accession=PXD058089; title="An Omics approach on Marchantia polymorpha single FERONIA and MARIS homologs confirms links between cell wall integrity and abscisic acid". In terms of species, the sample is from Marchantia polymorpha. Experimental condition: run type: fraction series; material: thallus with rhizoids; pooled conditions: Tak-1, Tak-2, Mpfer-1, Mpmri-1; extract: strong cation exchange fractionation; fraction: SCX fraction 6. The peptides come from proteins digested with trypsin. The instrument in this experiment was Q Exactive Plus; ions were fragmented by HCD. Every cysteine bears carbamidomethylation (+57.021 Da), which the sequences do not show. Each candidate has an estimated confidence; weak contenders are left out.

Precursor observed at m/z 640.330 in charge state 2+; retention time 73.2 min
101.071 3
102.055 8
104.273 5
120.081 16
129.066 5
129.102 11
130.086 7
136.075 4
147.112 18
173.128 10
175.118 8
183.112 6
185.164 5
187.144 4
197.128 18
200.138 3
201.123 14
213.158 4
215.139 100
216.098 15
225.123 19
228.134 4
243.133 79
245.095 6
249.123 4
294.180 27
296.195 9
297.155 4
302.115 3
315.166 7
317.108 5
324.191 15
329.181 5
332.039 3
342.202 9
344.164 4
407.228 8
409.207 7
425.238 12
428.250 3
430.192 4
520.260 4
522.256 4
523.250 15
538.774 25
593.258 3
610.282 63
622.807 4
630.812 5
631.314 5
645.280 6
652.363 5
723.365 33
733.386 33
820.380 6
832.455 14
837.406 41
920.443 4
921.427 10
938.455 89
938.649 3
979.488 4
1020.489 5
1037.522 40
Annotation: 147.11: y_1 +K, 294.18: y_2 +F, 409.21: y_3 +D, 523.25: y_4 +N, 610.28: y_5 +S, 723.37: y_6 +I, 837.41: y_7 +N, 938.46: y_8 +T, 1037.52: y_9 +V, 243.13: b_2 +EL, 342.20: b_3 +V, 129.10: y_1-H2O, 130.09: y_1-NH3, 593.26: y_5-NH3, 820.38: y_7-NH3, 920.44: y_8-H2O, 921.43: y_8-NH3, 1020.49: y_9-NH3, 225.12: b_2-H2O, 324.19: b_3-H2O, 425.24: b_4-H2O, 652.36: b_6-H2O, 102.06: a_1, 215.14: a_2, 173.13: internal-VT-CO, 183.11: internal-VT-H2O, 185.16: internal-LV-CO, 200.14: internal-NI-CO, 201.12: internal-VT, 213.16: internal-LV, 216.10: internal-TN, 228.13: internal-NI, 297.16: internal-VTN-H2O, 315.17: internal-VTN, 317.11: internal-SND, 329.18: internal-TNI, 428.25: internal-LVTN, 430.19: internal-ISND, 120.08: immonium F
Possible peptides:
#1 ELVTNISNDFK (99%)
Theoretical neutral mass: 1278.6456 Da
Explained intensity: 79%
Bonds covered: 9 of 10
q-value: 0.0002
From protein: Aminotransferase class I/classII large domain-containing protein (AXG93_496s1190, A0A176VR21)
Protein positions: 808-818
Species: Marchantia polymorpha
Order not fixed by the main ion series: E1-L2